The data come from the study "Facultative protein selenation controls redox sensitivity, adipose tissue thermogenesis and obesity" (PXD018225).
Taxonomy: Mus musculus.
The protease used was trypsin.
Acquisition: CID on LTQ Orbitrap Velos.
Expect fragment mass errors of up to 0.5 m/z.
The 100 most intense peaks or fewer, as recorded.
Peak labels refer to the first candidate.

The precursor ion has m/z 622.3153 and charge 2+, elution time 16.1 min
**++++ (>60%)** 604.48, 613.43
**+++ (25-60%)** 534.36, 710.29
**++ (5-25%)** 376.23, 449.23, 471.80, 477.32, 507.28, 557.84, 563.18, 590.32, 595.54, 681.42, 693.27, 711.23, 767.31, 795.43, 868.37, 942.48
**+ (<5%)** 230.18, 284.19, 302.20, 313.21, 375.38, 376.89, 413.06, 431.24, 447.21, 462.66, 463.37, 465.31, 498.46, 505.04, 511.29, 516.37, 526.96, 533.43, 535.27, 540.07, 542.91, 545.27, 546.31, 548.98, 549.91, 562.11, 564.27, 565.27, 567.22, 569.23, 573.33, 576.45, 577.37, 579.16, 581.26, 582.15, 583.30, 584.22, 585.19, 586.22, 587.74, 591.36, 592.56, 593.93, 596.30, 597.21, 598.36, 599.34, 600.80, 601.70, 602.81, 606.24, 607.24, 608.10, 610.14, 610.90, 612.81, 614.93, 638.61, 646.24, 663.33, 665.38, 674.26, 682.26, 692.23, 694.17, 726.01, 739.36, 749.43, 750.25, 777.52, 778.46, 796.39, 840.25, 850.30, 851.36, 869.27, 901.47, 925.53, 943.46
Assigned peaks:
y1 376.23
y2 477.32
y3 534.36
y4 681.42
y5 795.43
y6 942.48
y6^2 471.80
y7^2 507.28
y8^2 557.84
b3 302.20
b4 449.23
b5 563.18
b6 710.29
b7 767.31
b8 868.37
y3-H2O 516.37
b4-H2O 431.24
b6-H2O 692.23
b6-NH3 693.27
b8-H2O 850.30
b8-NH3 851.36
precursor-H2O^2 613.43
b5+i 564.27
b6-NH3+i 694.17
b6+i 711.23
y5+i 796.39
b8+i 869.27
y6+i 943.46
Plausible peptides:
* [Acetyl]-STAM[Oxidation]NFGTK[TMT6plex] (very high)
Modifications: acetylation on the N-terminus, oxidation on M4 and a TMT 6/10/11-plex tag on K9
Calculated monoisotopic mass: 1242.6117 Da
Precursor error: +3.5 ppm
Matched intensity: 64%
Backbone bonds with an ion: 8 of 8
Protein match: Cytochrome c oxidase assembly protein COX19 (Cox19, Q8K0C8)
Observed mass: 1242.616 Da
Order not shown by the fragments: none